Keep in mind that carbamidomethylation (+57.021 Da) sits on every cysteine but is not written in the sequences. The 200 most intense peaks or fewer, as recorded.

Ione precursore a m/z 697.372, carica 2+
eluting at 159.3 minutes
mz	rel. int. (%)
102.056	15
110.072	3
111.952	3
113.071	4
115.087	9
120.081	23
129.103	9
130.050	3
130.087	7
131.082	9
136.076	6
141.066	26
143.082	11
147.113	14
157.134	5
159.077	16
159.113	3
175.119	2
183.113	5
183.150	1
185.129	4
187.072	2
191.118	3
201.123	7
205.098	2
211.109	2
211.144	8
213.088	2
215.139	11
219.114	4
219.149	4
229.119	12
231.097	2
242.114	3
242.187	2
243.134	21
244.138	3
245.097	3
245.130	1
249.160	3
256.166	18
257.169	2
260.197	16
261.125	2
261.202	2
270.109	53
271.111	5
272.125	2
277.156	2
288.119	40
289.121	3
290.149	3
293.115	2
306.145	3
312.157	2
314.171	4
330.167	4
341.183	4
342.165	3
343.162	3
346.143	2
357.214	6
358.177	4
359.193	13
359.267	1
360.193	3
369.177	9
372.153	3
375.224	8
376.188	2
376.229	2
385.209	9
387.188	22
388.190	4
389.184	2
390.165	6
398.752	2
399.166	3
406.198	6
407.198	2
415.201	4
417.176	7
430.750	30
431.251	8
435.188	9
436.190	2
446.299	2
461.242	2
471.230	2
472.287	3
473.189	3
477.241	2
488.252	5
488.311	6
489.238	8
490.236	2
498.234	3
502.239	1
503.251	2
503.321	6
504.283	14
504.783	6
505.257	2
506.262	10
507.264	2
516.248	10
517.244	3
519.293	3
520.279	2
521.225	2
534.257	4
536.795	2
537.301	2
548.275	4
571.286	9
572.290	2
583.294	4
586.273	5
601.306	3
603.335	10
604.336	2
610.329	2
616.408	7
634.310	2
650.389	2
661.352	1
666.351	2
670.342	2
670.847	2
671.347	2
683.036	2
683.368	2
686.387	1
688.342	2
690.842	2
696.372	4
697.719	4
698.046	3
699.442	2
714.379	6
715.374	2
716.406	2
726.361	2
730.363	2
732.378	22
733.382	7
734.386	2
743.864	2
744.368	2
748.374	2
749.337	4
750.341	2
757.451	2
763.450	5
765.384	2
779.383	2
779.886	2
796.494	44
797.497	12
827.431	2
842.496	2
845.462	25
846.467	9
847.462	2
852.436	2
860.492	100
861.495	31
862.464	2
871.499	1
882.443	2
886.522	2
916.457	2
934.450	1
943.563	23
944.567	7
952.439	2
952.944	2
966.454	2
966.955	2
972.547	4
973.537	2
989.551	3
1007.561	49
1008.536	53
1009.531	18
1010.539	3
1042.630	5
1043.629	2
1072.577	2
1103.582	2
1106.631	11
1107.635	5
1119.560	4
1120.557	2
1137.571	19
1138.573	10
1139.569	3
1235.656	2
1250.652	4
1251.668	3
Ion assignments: 860.492 [y8] | 270.109 [b3-H2O] | 1007.561 [y9] | 796.494 [y8-CH4SO] | 288.119 [b3] | 861.495 [y8 iso1] | 430.750 [y8++] | 141.066 [b2-H2O] | 943.563 [y9-CH4SO] | 120.081 [immonium F] | 387.188 [b4] | 260.197 [y2] | 159.077 [b2] | 102.056 [immonium E] | 504.283 [y9++] | 147.113 [y1] | 359.193 [a4] | 229.119 [int EV] | 797.497 [y8-CH4SO iso1] | 1106.631 [y10] | 516.248 [b5-H2O] | 506.262 [a5] | 129.103 [y1-H2O] | 369.177 [b4-H2O] | 131.082 [a2] | 431.251 [y8++ iso1] | 944.567 [y9-CH4SO iso1] | 201.123 [int EV-CO] | 130.087 [y1-NH3] | 616.408 [y6] | 503.321 [y5] | 504.783 [y9++ iso1] | 357.214 [int LGSV] | 1107.635 [y10 iso1] | 1042.630 [y10-CH4SO] | 271.111 [b3-H2O iso1] | 534.257 [b5] | 388.190 [b4 iso1] | 358.177 [int EVF-H2O] | 330.167 [int TEV] | 415.201 [int PM(ox)LG] | 245.097 [int PM(ox)] | 601.306 [int PM(ox)LGSV] | 360.193 [a4 iso1] | 289.121 [b3 iso1] | 472.287 [y9-CH4SO++] | 989.551 [y9-H2O] | 446.299 [y4] | 231.097 [int TE] | 398.752 [y8-CH4SO++] | 261.125 [int M(ox)L] | 1043.629 [y10-CH4SO iso1] | 213.088 [int TE-H2O] | 242.187 [y2-H2O] | 507.264 [a5 iso1] | 376.188 [int EVF] | 261.202 [y2 iso1] | 699.442 [y7-CH4SO] | 827.431 [b8-CH4SO] | 312.157 [int TEV-H2O] | 211.109 [int EV-H2O] | 359.267 [y3] | 245.130 [int FP]
Putative peptide: GTEVFPM(ox)LGSVLK - 99%
Mods: oxidation on M7
Theoretical neutral mass: 1392.7323 Da
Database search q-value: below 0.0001
Order not fixed by the main ion series: G1-T2, P6-M7

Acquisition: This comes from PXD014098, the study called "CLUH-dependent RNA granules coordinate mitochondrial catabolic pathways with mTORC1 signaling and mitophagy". Source organism: Mus musculus. Proteins extracted in 4% SDS, acetone precipitated, reduced/alkylated, LysC/trypsin digested, SDB-RPS StageTip desalted; Easy nLC 1000 with 50 cm C18 column, 240 min gradient, Q Exactive Plus DDA top10 HCD; MaxQuant LFQ. Sample details: material: primary hepatocytes; genotype: liver-specific Cluh knockout. Digestion enzyme: trypsin. For these spectra the fragmentation method was HCD.